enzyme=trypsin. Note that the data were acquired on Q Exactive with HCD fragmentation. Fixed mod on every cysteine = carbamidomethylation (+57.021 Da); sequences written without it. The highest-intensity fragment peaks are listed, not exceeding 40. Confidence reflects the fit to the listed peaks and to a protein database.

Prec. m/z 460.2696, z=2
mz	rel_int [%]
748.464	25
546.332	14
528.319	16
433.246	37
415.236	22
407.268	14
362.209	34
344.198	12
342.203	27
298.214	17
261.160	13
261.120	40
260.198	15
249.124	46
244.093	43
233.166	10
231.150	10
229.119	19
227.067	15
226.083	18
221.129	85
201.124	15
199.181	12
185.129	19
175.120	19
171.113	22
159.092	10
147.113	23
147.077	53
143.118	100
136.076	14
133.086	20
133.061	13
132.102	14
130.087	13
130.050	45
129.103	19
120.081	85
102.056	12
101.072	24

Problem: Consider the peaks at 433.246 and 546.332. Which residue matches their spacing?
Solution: The spacing comes out at 113.086. That corresponds to leucine or isoleucine (L/I), residue mass 113.084.

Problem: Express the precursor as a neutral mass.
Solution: In daltons, 918.525, from (m/z − 1.00728) × 2.

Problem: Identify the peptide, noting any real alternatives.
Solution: TFLALINQ
Reliability: very high
Other possibilities: n/a

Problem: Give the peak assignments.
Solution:
* 101.072 = Imm-Q
* 120.081 = Imm-F
* 130.050 = y1-NH3
* 147.077 = y1
* 185.129 = int LA
* 221.129 = a2
* 233.166 = int FL-CO
* 244.093 = y2-NH3
* 249.124 = b2
* 261.120 = y2
* 261.160 = int FL
* 298.214 = int LAL
* 344.198 = b3-H2O
* 362.209 = b3
* 415.236 = b4-H2O
* 433.246 = b4
* 528.319 = b5-H2O
* 546.332 = b5

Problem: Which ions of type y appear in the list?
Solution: y1 and y2.

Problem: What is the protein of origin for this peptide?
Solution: Unconventional myosin-VI (MYO6, Q9UM54), residues 40 to 47.